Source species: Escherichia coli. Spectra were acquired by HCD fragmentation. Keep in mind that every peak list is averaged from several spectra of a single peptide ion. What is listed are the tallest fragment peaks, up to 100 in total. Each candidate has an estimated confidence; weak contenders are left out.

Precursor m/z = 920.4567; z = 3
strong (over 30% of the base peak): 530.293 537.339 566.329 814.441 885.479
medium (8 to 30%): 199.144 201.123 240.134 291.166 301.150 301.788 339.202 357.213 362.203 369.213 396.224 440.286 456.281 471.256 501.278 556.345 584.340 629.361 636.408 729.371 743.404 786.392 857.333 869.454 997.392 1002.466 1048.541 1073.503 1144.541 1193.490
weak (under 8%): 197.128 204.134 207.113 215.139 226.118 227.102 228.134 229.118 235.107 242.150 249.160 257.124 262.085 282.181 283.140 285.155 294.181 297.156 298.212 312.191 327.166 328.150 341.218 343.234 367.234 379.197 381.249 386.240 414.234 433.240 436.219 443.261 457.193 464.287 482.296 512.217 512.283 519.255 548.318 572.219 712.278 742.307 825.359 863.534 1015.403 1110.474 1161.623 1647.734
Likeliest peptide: GSVGIGIPGMPETEDGTLYAANVPAASGK [0.99]
Calculated mass: 2758.3484 Da
Cleavages seen: 16 of 28
From protein: N-acetyl-D-glucosamine kinase (nagK, P75959)
Position in protein: 58-86
Taxon: Escherichia coli
Order taken from the database: G1-G4, P8-M10, P11-T17, G28-K29
Peak labels:
m/z 197.128: int. VP
m/z 204.134: y2
m/z 207.113: int. YA-CO
m/z 215.139: int. TL
m/z 226.118: b3-H2O
m/z 227.102: int. PE
m/z 228.134: int. GIG
m/z 235.107: int. YA
m/z 240.134: int. PAA
m/z 257.124: int. AAN
m/z 283.140: b4-H2O
m/z 285.155: int. ANV
m/z 291.166: y3
m/z 301.150: b4
m/z 327.166: int. PAAS
m/z 328.150: int. PET
m/z 339.202: int. VPAA
m/z 341.218: int. GIGI
m/z 357.213: int. SVGI
m/z 362.203: y4
m/z 381.249: int. IGIP
m/z 386.240: a5
m/z 396.224: b5-H2O
m/z 414.234: b5
m/z 433.240: y5
m/z 443.261: a6
m/z 457.193: int. PETE
m/z 471.256: b6
m/z 512.217: int. PGMPE
m/z 512.283: y6-H2O
m/z 530.293: y6
m/z 556.345: a7
m/z 566.329: b7-H2O
m/z 572.219: int. PETED
m/z 584.340: b7
m/z 629.361: y7
m/z 743.404: y8
m/z 814.441: y9
m/z 869.454: b10
m/z 885.479: y10
m/z 1002.466: y20-H2O++
m/z 1048.541: y11
m/z 1161.623: y12